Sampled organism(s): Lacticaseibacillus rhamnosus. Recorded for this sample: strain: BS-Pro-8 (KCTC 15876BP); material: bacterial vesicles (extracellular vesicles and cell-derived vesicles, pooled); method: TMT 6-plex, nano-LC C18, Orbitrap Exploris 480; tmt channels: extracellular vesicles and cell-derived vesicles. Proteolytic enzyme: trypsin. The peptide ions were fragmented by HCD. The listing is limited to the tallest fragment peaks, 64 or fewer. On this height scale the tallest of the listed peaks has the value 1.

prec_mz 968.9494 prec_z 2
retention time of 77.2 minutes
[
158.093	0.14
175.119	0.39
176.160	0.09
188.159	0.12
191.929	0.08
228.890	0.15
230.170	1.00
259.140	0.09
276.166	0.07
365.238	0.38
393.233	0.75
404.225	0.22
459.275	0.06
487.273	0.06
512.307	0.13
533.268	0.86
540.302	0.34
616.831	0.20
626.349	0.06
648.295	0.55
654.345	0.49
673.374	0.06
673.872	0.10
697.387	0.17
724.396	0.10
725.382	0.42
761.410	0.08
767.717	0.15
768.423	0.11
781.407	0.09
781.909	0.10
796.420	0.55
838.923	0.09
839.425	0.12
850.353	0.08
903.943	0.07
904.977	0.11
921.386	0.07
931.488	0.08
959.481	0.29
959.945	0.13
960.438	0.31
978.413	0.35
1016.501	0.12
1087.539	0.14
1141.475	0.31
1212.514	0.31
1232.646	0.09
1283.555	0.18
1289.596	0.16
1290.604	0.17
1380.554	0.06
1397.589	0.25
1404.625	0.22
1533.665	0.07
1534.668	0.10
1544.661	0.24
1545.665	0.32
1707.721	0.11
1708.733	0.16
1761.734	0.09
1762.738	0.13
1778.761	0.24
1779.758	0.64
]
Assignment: [TMT6plex]-YFNAAYGASDDEQTR
Confidence: 0.99
Mods: a TMT 6/10/11-plex tag on the N-terminus | Elemental formula: C81[13C]4H122N21[15N]O30 | Calculated mass: 1935.8802 Da | Precursor mass error: +2.1 ppm | Cleavages seen: 13 of 14 | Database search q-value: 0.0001 | Observed mass: 1935.884 Da | Order not shown by the fragments: S9-D10
Ion assignments:
* 158.093 = y1-NH3
* 175.119 = y1
* 230.170 = whole tag
* 259.140 = y2-NH3
* 276.166 = y2
* 365.238 = a1
* 393.233 = b1
* 404.225 = y3
* 512.307 = a2
* 533.268 = y4
* 540.302 = b2
* 626.349 = a3
* 648.295 = y5
* 654.345 = b3
* 697.387 = a4
* 725.382 = b4
* 768.423 = a5
* 796.420 = b5
* 850.353 = y7
* 921.386 = y8
* 931.488 = a6
* 959.481 = b6
* 959.945 = p-H2O++
* 960.438 = p-NH3++
* 978.413 = y9
* 1016.501 = b7
* 1087.539 = b8
* 1141.475 = y10
* 1212.514 = y11
* 1283.555 = y12
* 1289.596 = b10
* 1290.604 = b10 13C
* 1380.554 = y13-NH3
* 1397.589 = y13
* 1404.625 = b11
* 1533.665 = b12
* 1534.668 = b12 13C
* 1544.661 = y14
* 1545.665 = y14 13C